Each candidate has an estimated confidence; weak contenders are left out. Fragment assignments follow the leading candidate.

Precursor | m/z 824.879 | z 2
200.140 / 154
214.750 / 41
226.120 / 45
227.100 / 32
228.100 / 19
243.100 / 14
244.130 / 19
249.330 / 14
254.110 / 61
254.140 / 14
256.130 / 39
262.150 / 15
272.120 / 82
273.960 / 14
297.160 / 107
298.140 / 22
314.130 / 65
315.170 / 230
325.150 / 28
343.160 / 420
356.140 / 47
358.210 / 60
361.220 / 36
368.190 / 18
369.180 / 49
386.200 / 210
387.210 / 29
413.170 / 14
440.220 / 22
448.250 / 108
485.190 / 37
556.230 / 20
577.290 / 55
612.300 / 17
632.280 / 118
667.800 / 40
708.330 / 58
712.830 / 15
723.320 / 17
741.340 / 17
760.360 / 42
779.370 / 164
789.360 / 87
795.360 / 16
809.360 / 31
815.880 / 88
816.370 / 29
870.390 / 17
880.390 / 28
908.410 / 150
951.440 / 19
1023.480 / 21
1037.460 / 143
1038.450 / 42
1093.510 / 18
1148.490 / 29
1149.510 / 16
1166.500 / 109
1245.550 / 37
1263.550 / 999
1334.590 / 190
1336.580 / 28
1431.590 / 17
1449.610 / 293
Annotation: 361.22: y3 | 448.25: y4 | 577.29: y5 | 708.33: y6 | 779.37: y7 | 908.41: y8 | 1037.46: y9 | 1166.50: y10 | 1263.55: y11 | 632.28: y11^2 | 1334.59: y12 | 667.80: y12^2 | 1449.61: y13 | 789.36: y14^2 | 200.14: b2 | 315.17: b3 | 386.20: b4 | 612.30: b6 | 741.34: b7 | 870.39: b8 | 1148.49: y10-18 | 1245.55: y11-18 | 1431.59: y13-18 | 297.16: b3-18 | 298.14: b3-17 | 368.19: b4-18 | 369.18: b4-17 | 723.32: b7-18 | 358.21: a4 | 815.88: parent-18^2 | 816.37: parent-17^2 | 244.13: KD internal | 413.17: DAPE internal | 485.19: PEEE internal
Best match: AKDAPEEEAMESSVR
Posterior probability: 99%
Alternatives: n/a
Monoisotopic mass: 1647.7410 Da | Taxon: Rattus norvegicus

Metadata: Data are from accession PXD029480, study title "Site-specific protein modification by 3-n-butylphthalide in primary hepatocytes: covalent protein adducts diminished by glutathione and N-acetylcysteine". The sample under study is from Rattus norvegicus. The digesting enzyme was trypsin. For these measurements the instrument was Q Exactive HF-X.